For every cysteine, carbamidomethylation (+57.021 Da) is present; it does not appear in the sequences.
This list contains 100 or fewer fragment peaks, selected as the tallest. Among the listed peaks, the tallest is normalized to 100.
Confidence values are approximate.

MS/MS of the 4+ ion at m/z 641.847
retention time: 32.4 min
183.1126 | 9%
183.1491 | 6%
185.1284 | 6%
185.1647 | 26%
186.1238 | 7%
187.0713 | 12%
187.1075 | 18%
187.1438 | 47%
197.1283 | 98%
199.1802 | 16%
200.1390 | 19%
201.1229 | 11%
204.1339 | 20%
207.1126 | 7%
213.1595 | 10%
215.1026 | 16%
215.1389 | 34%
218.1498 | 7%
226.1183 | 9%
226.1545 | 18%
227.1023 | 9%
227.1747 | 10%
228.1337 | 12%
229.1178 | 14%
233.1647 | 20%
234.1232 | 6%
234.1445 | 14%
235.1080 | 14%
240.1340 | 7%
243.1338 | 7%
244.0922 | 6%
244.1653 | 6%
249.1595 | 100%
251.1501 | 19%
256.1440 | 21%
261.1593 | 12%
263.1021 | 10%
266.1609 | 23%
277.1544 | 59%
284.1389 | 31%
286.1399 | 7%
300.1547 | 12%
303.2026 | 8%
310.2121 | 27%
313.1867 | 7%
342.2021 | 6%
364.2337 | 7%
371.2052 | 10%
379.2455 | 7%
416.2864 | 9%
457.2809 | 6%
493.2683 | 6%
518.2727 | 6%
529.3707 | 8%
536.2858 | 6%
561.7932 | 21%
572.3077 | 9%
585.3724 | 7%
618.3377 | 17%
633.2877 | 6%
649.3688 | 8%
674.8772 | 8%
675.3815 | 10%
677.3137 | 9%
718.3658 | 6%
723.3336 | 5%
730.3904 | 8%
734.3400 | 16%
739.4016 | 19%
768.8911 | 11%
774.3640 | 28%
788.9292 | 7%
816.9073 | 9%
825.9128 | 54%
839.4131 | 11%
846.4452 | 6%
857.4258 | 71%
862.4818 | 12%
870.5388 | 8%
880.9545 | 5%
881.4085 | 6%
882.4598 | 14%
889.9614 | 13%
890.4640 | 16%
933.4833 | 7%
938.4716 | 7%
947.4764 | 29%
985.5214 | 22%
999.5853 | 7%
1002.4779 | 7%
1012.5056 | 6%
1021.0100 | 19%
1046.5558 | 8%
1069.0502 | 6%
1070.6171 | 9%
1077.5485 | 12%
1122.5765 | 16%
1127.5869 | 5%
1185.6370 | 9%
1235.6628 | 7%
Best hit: LTPVIFDSDVEILHKPQNFHSK 0.99
Molecular formula: C118H182N30O34
Matched intensity: 40%
Precursor neutral mass: 2563.359 Da
Explained peaks: a2 187.1438, b2-H2O 197.1283, b2 215.1389, y2 234.1445, int(PVI) 310.2121, int(VEI) 342.2021, int(ILH) 364.2337, y3 371.2052, int(LHK) 379.2455, int(PVIF) 457.2809, y8(2+) 493.2683, y4 518.2727, y9(2+) 561.7932, int(PVIFD) 572.3077, y10(2+) 618.3377, y11(2+) 674.8772, y11(2+)+i 675.3815, y12-H2O(2+) 730.3904, y12(2+) 739.4016, y13(2+) 788.9292, y7-H2O 839.4131, y14(2+) 846.4452, y7 857.4258, y15-H2O(2+) 880.9545, y15(2+) 889.9614, y15(2+)+i 890.4640, y16-H2O(2+) 938.4716, y16(2+) 947.4764, y8 985.5214, y17-NH3(2+) 1012.5056, y17(2+) 1021.0100, y18(2+) 1077.5485, y9 1122.5765, y10 1235.6628

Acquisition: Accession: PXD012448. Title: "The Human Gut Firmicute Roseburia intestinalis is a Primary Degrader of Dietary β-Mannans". Taxonomy: Roseburia intestinalis L1-82. Enzyme: trypsin. The peptide ions were fragmented by HCD; the mass spectrometer was Q Exactive.